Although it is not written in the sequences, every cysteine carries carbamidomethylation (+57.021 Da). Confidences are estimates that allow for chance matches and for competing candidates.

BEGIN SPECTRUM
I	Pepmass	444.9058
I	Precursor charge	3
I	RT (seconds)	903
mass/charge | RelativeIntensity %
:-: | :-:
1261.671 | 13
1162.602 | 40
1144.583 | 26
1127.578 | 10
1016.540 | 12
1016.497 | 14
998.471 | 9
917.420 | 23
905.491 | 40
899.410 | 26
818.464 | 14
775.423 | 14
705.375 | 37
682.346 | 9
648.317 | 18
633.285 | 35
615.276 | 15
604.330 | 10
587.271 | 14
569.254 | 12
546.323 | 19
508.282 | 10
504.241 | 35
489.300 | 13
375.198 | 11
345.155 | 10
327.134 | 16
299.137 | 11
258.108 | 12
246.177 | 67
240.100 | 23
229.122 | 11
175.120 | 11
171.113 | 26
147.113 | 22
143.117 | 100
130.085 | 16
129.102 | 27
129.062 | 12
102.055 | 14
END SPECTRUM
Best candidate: AVEQSITDKDVK
Match probability: 99%
Modified residues: none | Molecular formula: C56H97N15O22 | Theoretical neutral mass: 1331.6933 Da | Intensity explained: 61% | Cleavages seen: 9 of 11 | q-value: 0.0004 | Residues whose order the peaks leave open: E3-Q4, K9-D10
Interpreted peaks: E immonium = 102.055, y1-H2O = 129.102, y1-NH3 = 130.085, a2 = 143.117, y1 = 147.113, b2 = 171.113, int. EQ-H2O = 240.100, y2 = 246.177, int. EQ = 258.108, y4 = 489.300, y9-H2O²⁺ = 508.282, y5 = 604.330, y6 = 705.375, y7 = 818.464, y8 = 905.491, y9-NH3 = 1016.540, y10-H2O = 1144.583, y10 = 1162.602, y11 = 1261.671

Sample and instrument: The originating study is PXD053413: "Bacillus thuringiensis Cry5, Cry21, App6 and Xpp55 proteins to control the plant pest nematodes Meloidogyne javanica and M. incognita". The sample material stems from Bacillus thuringiensis. Enzyme: trypsin. MS/MS acquired on TripleTOF 6600.